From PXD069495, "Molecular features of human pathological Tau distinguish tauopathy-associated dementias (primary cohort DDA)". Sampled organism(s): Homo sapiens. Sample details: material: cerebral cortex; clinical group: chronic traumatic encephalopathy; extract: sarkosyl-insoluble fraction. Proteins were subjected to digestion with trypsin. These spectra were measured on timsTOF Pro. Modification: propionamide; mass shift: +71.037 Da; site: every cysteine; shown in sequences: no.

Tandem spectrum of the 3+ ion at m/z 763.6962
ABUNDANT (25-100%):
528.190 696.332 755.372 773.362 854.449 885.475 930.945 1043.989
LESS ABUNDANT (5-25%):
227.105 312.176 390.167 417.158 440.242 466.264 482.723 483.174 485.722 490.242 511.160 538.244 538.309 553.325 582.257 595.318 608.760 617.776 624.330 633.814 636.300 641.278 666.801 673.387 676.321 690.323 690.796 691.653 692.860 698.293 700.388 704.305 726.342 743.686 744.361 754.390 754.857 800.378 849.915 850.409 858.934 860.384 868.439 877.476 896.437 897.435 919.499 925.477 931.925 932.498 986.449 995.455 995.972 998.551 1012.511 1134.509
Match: TTPEYVFHCQSAVMSATFAK
ID confidence: secure, 99%
PTMs: only the fixed ones; Explained intensity: 47%; Cleavages seen: 10 of 19; Protein's organism: Homo sapiens; Neutral mass: 2288.067 Da
Matched peaks: 390.17 [int(PEY)]; 466.26 [y4]; 624.33 [y6]; 636.30 [int(PEYVF)]; 696.33 [y18^3+]; 726.34 [y13^2+]; 755.37 [y7]; 773.36 [int(PEYVFH)]; 854.45 [y8]; 925.48 [y9]; 930.95 [y16^2+]; 986.45 [y17-18^2+]; 995.46 [y17^2+]; 1012.51 [y10]; 1043.99 [y18^2+]